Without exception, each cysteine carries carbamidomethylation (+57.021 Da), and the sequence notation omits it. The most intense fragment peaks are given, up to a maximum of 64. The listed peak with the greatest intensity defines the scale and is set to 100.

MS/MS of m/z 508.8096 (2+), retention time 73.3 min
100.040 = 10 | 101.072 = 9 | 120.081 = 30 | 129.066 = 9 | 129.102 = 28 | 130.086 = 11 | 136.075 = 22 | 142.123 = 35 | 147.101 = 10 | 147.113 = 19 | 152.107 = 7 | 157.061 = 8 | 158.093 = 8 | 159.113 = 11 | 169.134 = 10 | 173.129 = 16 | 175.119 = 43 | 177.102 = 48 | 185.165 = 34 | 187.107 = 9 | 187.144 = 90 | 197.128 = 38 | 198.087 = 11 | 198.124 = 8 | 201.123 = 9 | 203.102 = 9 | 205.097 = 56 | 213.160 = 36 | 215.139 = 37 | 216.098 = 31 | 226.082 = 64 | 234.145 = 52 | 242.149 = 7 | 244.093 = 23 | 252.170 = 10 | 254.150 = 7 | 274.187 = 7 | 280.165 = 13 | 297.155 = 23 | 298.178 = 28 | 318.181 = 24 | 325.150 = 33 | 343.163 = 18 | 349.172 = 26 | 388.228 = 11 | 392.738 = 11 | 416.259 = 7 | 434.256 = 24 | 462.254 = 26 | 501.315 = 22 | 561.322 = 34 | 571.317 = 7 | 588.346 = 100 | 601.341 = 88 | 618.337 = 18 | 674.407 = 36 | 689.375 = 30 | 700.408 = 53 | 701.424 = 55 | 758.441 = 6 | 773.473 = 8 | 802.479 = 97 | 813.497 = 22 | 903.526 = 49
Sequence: ITTLSLNVR [almost certain]
Modifications: none | Elemental formula: C44H81N13O14 | Calculated monoisotopic mass: 1015.6026 Da | Precursor error: +2.0 ppm | Precursor neutral mass: 1015.605 Da | Order not shown by the fragments: none
Marked peaks:
100.040 = 10 unassigned | 101.072 = 9 unassigned | 120.081 = 30 unassigned | 129.066 = 9 unassigned | 129.102 = 28 unassigned | 130.086 = 11 unassigned | 136.075 = 22 unassigned | 142.123 = 35 unassigned | 147.101 = 10 unassigned | 147.113 = 19 unassigned | 152.107 = 7 unassigned | 157.061 = 8 unassigned | 158.093 = 8 y1-NH3 | 159.113 = 11 unassigned | 169.134 = 10 unassigned | 173.129 = 16 unassigned | 175.119 = 43 y1 | 177.102 = 48 unassigned | 185.165 = 34 unassigned | 187.107 = 9 unassigned | 187.144 = 90 a2 | 197.128 = 38 b2-H2O | 198.087 = 11 unassigned | 198.124 = 8 unassigned | 201.123 = 9 unassigned | 203.102 = 9 unassigned | 205.097 = 56 unassigned | 213.160 = 36 unassigned | 215.139 = 37 b2 | 216.098 = 31 unassigned | 226.082 = 64 unassigned | 234.145 = 52 unassigned | 242.149 = 7 unassigned | 244.093 = 23 unassigned | 252.170 = 10 unassigned | 254.150 = 7 unassigned | 274.187 = 7 y2 | 280.165 = 13 unassigned | 297.155 = 23 unassigned | 298.178 = 28 b3-H2O | 318.181 = 24 unassigned | 325.150 = 33 unassigned | 343.163 = 18 unassigned | 349.172 = 26 unassigned | 388.228 = 11 y3 | 392.738 = 11 y7-H2O++ | 416.259 = 7 unassigned | 434.256 = 24 unassigned | 462.254 = 26 unassigned | 501.315 = 22 y4 | 561.322 = 34 unassigned | 571.317 = 7 y5-NH3 | 588.346 = 100 y5 | 601.341 = 88 unassigned | 618.337 = 18 unassigned | 674.407 = 36 unassigned | 689.375 = 30 unassigned | 700.408 = 53 unassigned | 701.424 = 55 y6 | 758.441 = 6 unassigned | 773.473 = 8 unassigned | 802.479 = 97 y7 | 813.497 = 22 unassigned | 903.526 = 49 y8

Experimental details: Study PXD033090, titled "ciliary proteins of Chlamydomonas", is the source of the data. Sample species: Chlamydomonas reinhardtii. Conditions of this sample: strain: 21gr (CC-1690, mt+); genotype: wild type; material: cilia. The peptides result from digestion with trypsin. The instrument in this experiment was Q Exactive HF; ions were fragmented by HCD.